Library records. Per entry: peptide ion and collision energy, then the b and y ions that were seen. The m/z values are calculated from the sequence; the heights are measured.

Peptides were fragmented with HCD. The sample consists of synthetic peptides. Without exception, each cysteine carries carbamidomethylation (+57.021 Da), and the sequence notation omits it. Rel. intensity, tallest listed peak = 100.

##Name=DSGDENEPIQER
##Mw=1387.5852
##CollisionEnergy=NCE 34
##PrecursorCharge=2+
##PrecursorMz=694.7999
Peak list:
175.119 (13) (y1)
203.066 (9) (b2)
260.088 (6) (b3)
304.162 (11) (y2)
375.115 (8) (b4)
432.220 (17) (y3)
504.157 (3) (b5)
545.304 (5) (y4)
618.200 (1) (b6)
642.357 (100) (y5)
747.243 (3) (b7)
771.400 (19) (y6)
885.442 (25) (y7)
1014.485 (12) (y8)
1129.512 (4) (y9)
1186.533 (5) (y10)

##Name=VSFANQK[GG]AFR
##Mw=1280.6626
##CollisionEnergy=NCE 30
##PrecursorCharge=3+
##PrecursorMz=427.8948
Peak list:
175.119 (43) (y1)
187.108 (31) (b2)
318.185 (4) (y4²⁺)
322.187 (48) (y2)
334.176 (2) (b3)
382.214 (9) (y5²⁺)
393.224 (100) (y3)
405.213 (2) (b4)
439.236 (18) (y6²⁺)
445.230 (1) (b7²⁺)
474.754 (28) (y7²⁺)
519.256 (2) (b5)
548.288 (14) (y8²⁺)
554.283 (3) (b9²⁺)
591.804 (10) (y9²⁺)
635.362 (67) (y4)
647.315 (2) (b6)
763.421 (40) (y5)
877.464 (69) (y6)
889.453 (3) (b7)
948.501 (70) (y7)

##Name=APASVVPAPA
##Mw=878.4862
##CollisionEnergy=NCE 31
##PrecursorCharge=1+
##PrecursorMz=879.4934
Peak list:
169.097 (20) (b2)
187.108 (100) (y2)
240.134 (17) (b3)
258.145 (19) (y3)
355.198 (95) (y4)
426.235 (68) (b5)
454.266 (51) (y5)
525.303 (84) (b6)
693.393 (17) (b8)

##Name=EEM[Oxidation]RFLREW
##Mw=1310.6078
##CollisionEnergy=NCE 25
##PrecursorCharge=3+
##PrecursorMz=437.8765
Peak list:
205.097 (11) (y1)
259.092 (2) (b2)
302.166 (2) (y4²⁺)
334.140 (1) (y2)
375.700 (2) (y5²⁺)
453.751 (100) (y6²⁺)
489.745 (2) (b7²⁺)
490.241 (96) (y3)
527.269 (72) (y7²⁺)
554.266 (7) (b8²⁺)
591.790 (23) (y8²⁺)
603.325 (61) (y4)
750.393 (16) (y5)

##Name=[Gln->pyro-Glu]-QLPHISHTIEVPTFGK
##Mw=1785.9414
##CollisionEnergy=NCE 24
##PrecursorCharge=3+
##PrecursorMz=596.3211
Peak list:
147.113 (13) (y1)
204.134 (13) (y2)
351.203 (8) (y3)
398.709 (24) (b7²⁺)
445.753 (17) (y8²⁺)
449.233 (94) (b8²⁺)
459.235 (19) (b4)
496.277 (18) (y9²⁺)
505.775 (41) (b9²⁺)
549.303 (79) (y5)
570.296 (100) (b10²⁺)
572.319 (18) (b5)
608.322 (54) (y11²⁺)
619.830 (47) (b11²⁺)
648.372 (33) (y6)
664.864 (20) (y12²⁺)
733.394 (11) (y13²⁺)
777.414 (94) (y7)
796.410 (16) (b7)
890.498 (41) (y8)
991.546 (16) (y9)

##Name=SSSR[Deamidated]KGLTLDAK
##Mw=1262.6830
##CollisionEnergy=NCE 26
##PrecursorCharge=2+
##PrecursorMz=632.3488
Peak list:
147.113 (18) (y1)
175.071 (6) (b2)
218.150 (100) (y2)
262.103 (4) (b3)
333.177 (15) (y3)
419.188 (8) (b4)
423.258 (3) (y8²⁺)
446.261 (8) (y4)
501.801 (5) (y9²⁺)
545.317 (31) (y10²⁺)
547.309 (13) (y5)
559.296 (2) (b11²⁺)
588.833 (8) (y11²⁺)
604.305 (3) (b6)
660.393 (4) (y6)
717.414 (56) (y7)
818.437 (3) (b8)
845.509 (56) (y8)
1002.594 (1) (y9)
1046.548 (49) (b10)
1089.626 (3) (y10)
1117.585 (7) (b11)

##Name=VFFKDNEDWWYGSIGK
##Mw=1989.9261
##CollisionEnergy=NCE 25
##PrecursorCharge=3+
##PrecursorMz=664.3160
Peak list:
147.113 (4) (y1)
204.134 (11) (y2)
247.144 (22) (b2)
312.671 (2) (y6²⁺)
317.218 (2) (y3)
404.250 (2) (y4)
405.711 (15) (y7²⁺)
461.272 (50) (y5)
498.227 (11) (b8²⁺)
498.751 (11) (y8²⁺)
591.267 (9) (b9²⁺)
624.335 (100) (y6)
684.306 (4) (b10²⁺)
751.377 (4) (b6)
799.368 (2) (y13²⁺)
810.414 (65) (y7)
872.902 (39) (y14²⁺)
946.436 (15) (y15²⁺)
995.447 (43) (b8)
996.494 (26) (y8)
1111.521 (2) (y9)
1181.526 (33) (b9)
1367.605 (4) (b10)

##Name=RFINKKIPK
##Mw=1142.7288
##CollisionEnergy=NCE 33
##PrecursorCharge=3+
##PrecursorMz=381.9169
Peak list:
147.113 (71) (y1)
244.166 (100) (y2)
304.177 (46) (b2)
357.250 (14) (y3)
364.245 (5) (y6²⁺)
394.250 (25) (b6²⁺)
417.261 (37) (b3)
450.793 (42) (b7²⁺)
531.304 (31) (b4)
659.399 (44) (b5)
787.494 (13) (b6)